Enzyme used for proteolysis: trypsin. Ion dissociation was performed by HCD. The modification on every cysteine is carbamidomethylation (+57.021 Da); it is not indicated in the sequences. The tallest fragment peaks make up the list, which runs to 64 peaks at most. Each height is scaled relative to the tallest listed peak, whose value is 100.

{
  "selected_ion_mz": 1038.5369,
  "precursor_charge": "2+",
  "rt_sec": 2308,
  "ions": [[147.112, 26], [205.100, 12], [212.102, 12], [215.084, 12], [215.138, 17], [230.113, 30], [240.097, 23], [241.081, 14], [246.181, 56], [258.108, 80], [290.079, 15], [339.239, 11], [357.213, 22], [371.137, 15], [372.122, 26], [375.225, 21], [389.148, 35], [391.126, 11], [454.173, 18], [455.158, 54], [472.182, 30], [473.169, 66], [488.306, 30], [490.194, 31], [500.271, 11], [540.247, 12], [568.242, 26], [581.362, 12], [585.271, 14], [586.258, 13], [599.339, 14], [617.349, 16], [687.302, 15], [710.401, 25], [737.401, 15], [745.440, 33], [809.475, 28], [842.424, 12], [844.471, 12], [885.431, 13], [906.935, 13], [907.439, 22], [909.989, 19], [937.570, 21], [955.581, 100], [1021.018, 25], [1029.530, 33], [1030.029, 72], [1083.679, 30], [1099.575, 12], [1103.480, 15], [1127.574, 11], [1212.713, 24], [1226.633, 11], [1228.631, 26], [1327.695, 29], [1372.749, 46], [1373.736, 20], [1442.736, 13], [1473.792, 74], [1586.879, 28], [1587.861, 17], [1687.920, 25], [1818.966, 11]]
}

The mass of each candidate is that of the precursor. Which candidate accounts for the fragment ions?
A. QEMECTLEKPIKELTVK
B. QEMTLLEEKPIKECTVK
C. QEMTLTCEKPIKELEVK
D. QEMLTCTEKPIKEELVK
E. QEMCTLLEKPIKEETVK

C: QEMTLTCEKPIKELEVK. The b and y ion matches total 8 for A, 12 for B, 20 for C, 16 for D and 8 for E.

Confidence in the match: 99%
Fragment matches: y(1) (147.11); int(TL) (215.14); a(2) (230.11); b(2)-H2O (240.10); b(2)-NH3 (241.08); y(2) (246.18); b(2) (258.11); int(CE) (290.08); int(KPI) (339.24); y(3)-H2O (357.21); b(3)-H2O (371.14); b(3)-NH3 (372.12); y(3) (375.23); b(3) (389.15); int(TCE) (391.13); b(4)-H2O (472.18); b(4)-NH3 (473.17); y(4) (488.31); b(4) (490.19); int(KELE) (500.27); int(PIKEL) (581.36); b(5)-H2O (585.27); b(5)-NH3 (586.26); y(5)-H2O (599.34); y(5) (617.35); b(6)-NH3 (687.30); int(PIKELE) (710.40); y(12)++ (737.40); y(6) (745.44); b(14)-H2O++ (842.42); y(14)++ (844.47); b(15)-NH3++ (907.44); y(15)++ (909.99); y(8)-H2O (937.57); y(8) (955.58); parent-H2O++ (1029.53); parent-NH3++ (1030.03); y(9) (1083.68); b(9)-H2O (1103.48); y(10) (1212.71); y(11) (1372.75); y(12) (1473.79); y(13) (1586.88); y(14) (1687.92); y(15) (1818.97)